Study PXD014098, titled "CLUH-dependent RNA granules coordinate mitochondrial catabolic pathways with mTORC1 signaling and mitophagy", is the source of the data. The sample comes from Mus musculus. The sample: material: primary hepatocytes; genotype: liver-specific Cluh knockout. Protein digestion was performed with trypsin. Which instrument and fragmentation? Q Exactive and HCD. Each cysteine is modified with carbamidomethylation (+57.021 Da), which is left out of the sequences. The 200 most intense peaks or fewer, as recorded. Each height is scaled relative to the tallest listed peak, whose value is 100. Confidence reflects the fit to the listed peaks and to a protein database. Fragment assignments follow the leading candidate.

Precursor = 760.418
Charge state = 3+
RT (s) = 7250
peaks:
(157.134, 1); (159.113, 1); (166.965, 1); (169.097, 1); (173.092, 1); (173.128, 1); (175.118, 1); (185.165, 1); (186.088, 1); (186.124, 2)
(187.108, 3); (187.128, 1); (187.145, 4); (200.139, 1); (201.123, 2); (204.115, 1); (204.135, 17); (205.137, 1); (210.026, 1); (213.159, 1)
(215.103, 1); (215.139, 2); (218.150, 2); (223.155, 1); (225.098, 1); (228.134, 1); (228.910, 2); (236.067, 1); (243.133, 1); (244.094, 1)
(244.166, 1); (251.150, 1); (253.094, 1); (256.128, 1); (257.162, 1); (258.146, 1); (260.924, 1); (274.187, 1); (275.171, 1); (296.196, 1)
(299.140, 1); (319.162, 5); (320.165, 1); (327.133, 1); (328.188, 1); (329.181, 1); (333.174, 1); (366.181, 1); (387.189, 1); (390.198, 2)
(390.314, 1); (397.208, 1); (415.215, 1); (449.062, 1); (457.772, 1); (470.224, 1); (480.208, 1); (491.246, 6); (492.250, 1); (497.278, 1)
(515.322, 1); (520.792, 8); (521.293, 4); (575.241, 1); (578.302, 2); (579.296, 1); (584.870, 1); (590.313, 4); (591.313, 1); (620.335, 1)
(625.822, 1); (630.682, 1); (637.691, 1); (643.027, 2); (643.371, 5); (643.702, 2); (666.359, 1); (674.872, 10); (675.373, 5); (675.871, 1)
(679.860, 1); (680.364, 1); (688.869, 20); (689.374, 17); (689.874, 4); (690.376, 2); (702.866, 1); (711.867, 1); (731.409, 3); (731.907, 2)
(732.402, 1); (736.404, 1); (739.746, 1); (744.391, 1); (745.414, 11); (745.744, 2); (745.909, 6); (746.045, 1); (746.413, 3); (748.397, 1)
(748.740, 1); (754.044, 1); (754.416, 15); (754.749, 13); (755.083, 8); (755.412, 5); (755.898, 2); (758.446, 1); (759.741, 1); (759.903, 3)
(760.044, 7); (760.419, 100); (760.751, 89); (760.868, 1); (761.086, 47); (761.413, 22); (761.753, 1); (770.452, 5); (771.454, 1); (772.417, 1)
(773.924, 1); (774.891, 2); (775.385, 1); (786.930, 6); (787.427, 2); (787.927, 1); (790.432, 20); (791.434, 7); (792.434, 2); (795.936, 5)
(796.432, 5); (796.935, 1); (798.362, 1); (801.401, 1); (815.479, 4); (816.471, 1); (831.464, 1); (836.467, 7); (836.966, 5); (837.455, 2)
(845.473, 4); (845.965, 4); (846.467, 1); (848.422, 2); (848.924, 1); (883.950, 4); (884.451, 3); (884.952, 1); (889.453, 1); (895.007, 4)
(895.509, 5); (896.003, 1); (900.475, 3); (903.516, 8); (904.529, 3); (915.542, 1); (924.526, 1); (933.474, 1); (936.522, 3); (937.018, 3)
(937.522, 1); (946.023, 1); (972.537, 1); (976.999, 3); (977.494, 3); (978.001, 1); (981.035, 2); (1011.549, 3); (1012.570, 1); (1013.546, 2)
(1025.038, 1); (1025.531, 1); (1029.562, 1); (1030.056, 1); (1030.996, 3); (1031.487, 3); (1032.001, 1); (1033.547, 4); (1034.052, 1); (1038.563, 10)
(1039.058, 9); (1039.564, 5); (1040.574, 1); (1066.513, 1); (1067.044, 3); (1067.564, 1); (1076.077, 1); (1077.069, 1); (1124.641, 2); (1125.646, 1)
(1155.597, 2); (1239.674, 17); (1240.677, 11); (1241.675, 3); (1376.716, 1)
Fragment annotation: {"760.419": "precursor³⁺", "760.751": "precursor³⁺ isotope", "761.086": "precursor³⁺ 2nd isotope", "761.413": "precursor³⁺ 3rd isotope", "790.432": "y(8)", "688.869": "b(13)²⁺", "689.374": "b(13)²⁺ isotope", "1239.674": "b(12)", "204.135": "y(2)", "754.416": "precursor-H2O³⁺", "754.749": "precursor-H2O³⁺ isotope", "1240.677": "b(12) isotope", "745.414": "b(14)²⁺", "1038.563": "b(20)²⁺", "1039.058": "b(20)²⁺ isotope", "903.516": "y(9)", "520.792": "y(10)²⁺", "755.083": "precursor-H2O³⁺ 2nd isotope", "836.467": "b(16)-H2O²⁺", "791.434": "y(8) isotope", "745.909": "b(14)²⁺ isotope", "786.930": "b(15)-H2O²⁺", "491.246": "y(5)", "1039.564": "b(20)²⁺ 2nd isotope", "895.509": "b(17)²⁺ isotope", "755.412": "precursor-H2O³⁺ 3rd isotope", "836.966": "b(16)-H2O²⁺ isotope", "770.452": "b(7)", "796.432": "b(15)²⁺ isotope", "795.936": "b(15)²⁺", "319.162": "y(3)", "895.007": "b(17)²⁺", "689.874": "b(13)²⁺ 2nd isotope", "187.145": "a(2)", "845.473": "b(16)²⁺", "590.313": "y(6)", "521.293": "y(10)²⁺ isotope", "187.108": "y(2)-NH3", "936.522": "b(18)-H2O²⁺", "746.413": "b(14)²⁺ 2nd isotope", "937.018": "b(18)-H2O²⁺ isotope", "1011.549": "b(10)", "1241.675": "b(12) 2nd isotope", "186.124": "y(2)-H2O", "787.427": "b(15)-H2O²⁺ isotope", "390.198": "y(4)", "201.123": "int. SL", "1155.597": "y(11)", "1124.641": "b(11)", "690.376": "b(13)²⁺ 3rd isotope", "578.302": "y(11)²⁺", "792.434": "y(8) 2nd isotope", "215.139": "b(2)", "981.035": "b(19)²⁺", "251.150": "int. HI", "796.935": "b(15)²⁺ 2nd isotope", "896.003": "b(17)²⁺ 2nd isotope", "1030.056": "b(20)-H2O²⁺ isotope", "253.094": "int. DH", "387.189": "int. VTAD", "771.454": "b(7) isotope", "937.522": "b(18)-H2O²⁺ 2nd isotope", "223.155": "int. HI-CO", "1029.562": "b(20)-H2O²⁺", "1125.646": "b(11) isotope", "470.224": "int. PGSLD", "205.137": "y(2) isotope", "492.250": "y(5) isotope", "1376.716": "b(13)", "591.313": "y(6) isotope", "772.417": "y(8)-H2O", "736.404": "b(14)-H2O²⁺", "620.335": "b(12)²⁺", "787.927": "b(15)-H2O²⁺ 2nd isotope", "497.278": "b(10)-H2O²⁺", "200.139": "int. LN-CO", "972.537": "b(19)-NH3²⁺", "679.860": "b(13)-H2O²⁺", "169.097": "int. AP", "680.364": "b(13)-H2O²⁺ isotope", "924.526": "b(9)", "244.094": "int. ADG", "173.128": "int. SL-CO", "258.146": "int. GSL", "228.134": "int. LN", "329.181": "b(3)", "366.181": "int. LDH", "320.165": "y(3) isotope", "187.128": "y(2)-H2O isotope", "173.092": "int. TA", "225.098": "int. DH-CO"}
Proposed peptide: TLNIRTAPGSLDHITVVTADGK (confidence 0.99)
Modified residues: none
Backbone bonds with an ion: 15 of 21
From protein: Ribosome-recycling factor, mitochondrial (Mrrf, Q9D6S7)
Species: Mus musculus
Neutral mass: 2278.232 Da
Stretches of unproven order: T1-L2, I4-A7, P8-G9, G21-K22